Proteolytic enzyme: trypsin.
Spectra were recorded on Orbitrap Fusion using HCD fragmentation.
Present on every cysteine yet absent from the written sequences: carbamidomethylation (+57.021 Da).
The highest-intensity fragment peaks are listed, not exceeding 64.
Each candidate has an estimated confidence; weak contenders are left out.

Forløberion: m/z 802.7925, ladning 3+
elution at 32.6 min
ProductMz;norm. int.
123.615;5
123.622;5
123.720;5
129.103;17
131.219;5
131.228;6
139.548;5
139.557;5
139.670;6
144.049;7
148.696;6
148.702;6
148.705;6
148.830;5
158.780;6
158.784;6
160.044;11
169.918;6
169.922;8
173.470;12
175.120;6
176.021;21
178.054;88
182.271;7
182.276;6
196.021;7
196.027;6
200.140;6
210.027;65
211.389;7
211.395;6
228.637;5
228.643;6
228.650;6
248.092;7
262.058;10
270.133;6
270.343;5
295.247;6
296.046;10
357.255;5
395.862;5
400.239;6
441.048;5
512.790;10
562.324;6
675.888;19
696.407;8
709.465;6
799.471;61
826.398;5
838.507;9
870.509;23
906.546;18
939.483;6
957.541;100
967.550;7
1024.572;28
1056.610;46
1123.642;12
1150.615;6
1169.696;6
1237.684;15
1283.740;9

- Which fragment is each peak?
  175.120: y1 +R
799.471: y7
400.239: y7(2+)
870.509: y8 +A
957.541: y9 +S
1056.610: y10 +V
1169.696: y11 +L
1283.740: y12 +N
709.465: b7
838.507: b8 +E
967.550: b9 +E
1024.572: b10 +G
512.790: b10(2+)
1123.642: b11 +V
562.324: b11(2+)
1237.684: b12 +N
675.888: b13(2+) +L

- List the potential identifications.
  1) GLLKPSLEEGVNLVSAPTLLAER [99%]